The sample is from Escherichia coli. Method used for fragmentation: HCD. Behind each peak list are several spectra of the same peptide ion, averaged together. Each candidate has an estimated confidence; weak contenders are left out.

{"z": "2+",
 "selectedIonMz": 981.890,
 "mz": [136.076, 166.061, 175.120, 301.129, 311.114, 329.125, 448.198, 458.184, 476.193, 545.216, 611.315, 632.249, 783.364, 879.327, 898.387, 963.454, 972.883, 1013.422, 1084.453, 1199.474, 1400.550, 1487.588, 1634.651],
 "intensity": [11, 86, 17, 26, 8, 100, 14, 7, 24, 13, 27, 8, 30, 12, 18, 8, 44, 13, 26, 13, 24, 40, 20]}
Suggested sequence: [+27.9949]-HYFSSNDADDGDTTYAR (confidence 0.99)
Mods: formylation on the N-terminus | Chemical formula: C82H111N23O34 | Matched intensity: 99% | Protein: Putative outer membrane porin protein NmpC (nmpC, P21420) | Position in protein: 44-60
Ion assignments:
b2+: 329.125
b1+: 166.061
parent-H2O++: 972.883
y14+: 1487.588
y7+: 783.364
y5+: 611.315
a2+: 301.129
y10+: 1084.453
b3+: 476.193
y13+: 1400.550
y15+: 1634.651
y8+: 898.387
y1+: 175.120
a3+: 448.198
y9+: 1013.422
y11+: 1199.474
b4-H2O+: 545.216
b7+: 879.327
immonium Y: 136.076
b2-H2O+: 311.114
b5-H2O+: 632.249
b3-H2O+: 458.184